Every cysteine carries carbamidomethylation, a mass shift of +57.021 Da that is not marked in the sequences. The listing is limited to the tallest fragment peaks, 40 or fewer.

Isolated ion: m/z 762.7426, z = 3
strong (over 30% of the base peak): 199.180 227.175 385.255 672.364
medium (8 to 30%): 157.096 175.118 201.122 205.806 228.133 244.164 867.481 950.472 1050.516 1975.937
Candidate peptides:
1. IIVPNGALSNGTVTNYSAEPLR (prob. 60%)
Measured neutral mass: 2285.206 Da
What each peak is: {"y1": 175.118, "a2": 199.180, "int LS": 201.122, "b2": 227.175, "y3": 385.255, "y6": 672.364, "y9": 1050.516}

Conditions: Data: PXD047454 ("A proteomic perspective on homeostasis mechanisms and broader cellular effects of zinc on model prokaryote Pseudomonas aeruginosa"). Biological source: Pseudomonas aeruginosa PAO1. Conditions of this sample: material: cells; medium: M9 minimal medium; time: 16 h (mid-log phase). Enzyme: trypsin. Tandem mass spectra were obtained on Q Exactive.